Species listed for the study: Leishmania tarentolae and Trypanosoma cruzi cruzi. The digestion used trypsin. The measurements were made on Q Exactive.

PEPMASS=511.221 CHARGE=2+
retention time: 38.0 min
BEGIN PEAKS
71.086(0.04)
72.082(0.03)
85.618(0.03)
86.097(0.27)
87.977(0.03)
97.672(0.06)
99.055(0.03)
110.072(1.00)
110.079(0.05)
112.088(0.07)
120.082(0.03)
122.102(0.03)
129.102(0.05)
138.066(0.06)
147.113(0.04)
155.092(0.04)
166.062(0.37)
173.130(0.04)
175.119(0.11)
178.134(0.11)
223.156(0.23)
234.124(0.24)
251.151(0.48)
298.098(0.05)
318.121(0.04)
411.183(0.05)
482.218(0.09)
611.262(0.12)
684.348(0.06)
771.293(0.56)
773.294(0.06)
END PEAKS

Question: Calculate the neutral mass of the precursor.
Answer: 1020.427 Da, which is the difference m/z − 1.00728 multiplied by 2.

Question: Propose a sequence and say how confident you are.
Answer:
1. LHC(cam)EFC(cam)R (confidence 98%)

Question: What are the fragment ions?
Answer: 86.097 immonium L/I, 110.072 immonium H, 112.088 immonium R-NH3, 120.082 immonium F, 175.119 y1, 223.156 a2, 251.151 b2, 298.098 int. HC(cam), 318.121 y2-NH3, 411.183 b3, 482.218 y3, 611.262 y4, 771.293 y5

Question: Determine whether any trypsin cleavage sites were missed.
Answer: No.

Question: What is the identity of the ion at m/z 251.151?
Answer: The identity of the m/z 251.151 peak is b2: the first 2 residues (LH), charge 1+.

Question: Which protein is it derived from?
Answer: Uncharacterized protein (LtaPh_3120600, A0A640KP81, Leishmania tarentolae), residues 71 to 77.